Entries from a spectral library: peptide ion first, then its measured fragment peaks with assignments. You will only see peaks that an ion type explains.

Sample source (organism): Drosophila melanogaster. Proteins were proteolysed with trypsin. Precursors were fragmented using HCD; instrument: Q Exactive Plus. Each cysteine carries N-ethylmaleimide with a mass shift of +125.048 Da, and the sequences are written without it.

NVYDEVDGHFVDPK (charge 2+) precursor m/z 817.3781
[120.0812, 3] = imm. F
[129.1025, 15] = y1-18
[130.0865, 3] = y1-17
[136.0759, 9] = imm. Y
[147.1129, 12] = y1
[186.1239, 55] = a2
[214.1188, 28] = b2
[226.1552, 13] = y2-18
[227.1390, 2] = y2-17
[244.1658, 100] = y2
[245.0775, 2] = DE internal
[279.0974, 2] = YD internal
[359.1928, 5] = y3
[377.1825, 6] = b3
[408.1402, 5] = YDE internal
[458.2613, 2] = y4
[492.2084, 3] = b4
[499.2307, 3] = HFVD internal
[605.3313, 4] = y5
[621.2532, 4] = b5
[710.8229, 6] = y12^2
[742.3910, 2] = y6
[799.4110, 8] = y7
[914.4363, 9] = y8
[1001.4337, 2] = a9
[1013.5048, 6] = y9
[1029.4288, 5] = b9
[1142.5465, 6] = y10
[1159.4723, 3] = b10-17
[1176.4939, 4] = b10
[1257.5740, 11] = y11
[1275.5684, 4] = b11
[1372.5851, 2] = b12-18
[1373.5629, 4] = b12-17
[1390.5927, 34] = b12
[1420.6400, 15] = y12
Probability correct: 0.99